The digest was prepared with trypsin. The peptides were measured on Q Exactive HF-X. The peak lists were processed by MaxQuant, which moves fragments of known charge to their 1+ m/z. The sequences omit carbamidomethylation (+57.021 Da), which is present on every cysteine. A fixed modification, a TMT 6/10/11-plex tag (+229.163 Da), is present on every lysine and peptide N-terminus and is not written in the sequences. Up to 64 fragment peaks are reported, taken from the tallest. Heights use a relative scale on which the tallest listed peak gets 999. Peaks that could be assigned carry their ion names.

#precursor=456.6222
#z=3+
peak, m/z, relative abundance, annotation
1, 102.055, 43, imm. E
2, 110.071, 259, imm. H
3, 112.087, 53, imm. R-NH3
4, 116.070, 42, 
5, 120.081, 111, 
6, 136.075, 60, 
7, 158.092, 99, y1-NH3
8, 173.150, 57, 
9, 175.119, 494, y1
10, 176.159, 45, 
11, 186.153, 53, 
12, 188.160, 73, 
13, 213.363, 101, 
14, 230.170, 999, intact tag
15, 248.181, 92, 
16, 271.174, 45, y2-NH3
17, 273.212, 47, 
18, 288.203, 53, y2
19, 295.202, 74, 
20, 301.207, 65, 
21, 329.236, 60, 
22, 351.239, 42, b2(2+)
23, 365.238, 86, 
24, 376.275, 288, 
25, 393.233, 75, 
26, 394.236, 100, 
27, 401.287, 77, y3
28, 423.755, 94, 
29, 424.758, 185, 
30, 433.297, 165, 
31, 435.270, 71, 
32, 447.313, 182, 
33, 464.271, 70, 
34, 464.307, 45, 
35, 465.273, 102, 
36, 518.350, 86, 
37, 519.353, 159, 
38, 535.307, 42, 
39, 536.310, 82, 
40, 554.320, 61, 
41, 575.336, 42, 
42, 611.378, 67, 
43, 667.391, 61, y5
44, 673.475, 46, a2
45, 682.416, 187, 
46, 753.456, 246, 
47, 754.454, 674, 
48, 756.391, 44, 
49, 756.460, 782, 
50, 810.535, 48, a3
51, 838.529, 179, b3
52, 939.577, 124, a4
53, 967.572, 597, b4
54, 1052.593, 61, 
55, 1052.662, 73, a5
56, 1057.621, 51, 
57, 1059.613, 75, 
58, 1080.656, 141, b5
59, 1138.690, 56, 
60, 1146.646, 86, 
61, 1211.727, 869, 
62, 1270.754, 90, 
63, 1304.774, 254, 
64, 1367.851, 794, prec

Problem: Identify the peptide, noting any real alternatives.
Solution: NKHEIIR (near certain)

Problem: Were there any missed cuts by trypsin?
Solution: It contains 1, located after K2.

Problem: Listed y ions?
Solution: y1, y2, y3 and y5.

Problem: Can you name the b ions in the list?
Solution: b2, b3, b4 and b5.

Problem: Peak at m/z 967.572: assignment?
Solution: For m/z 967.572, the assignment is b4: the first 4 residues (NKHE), charge 1+.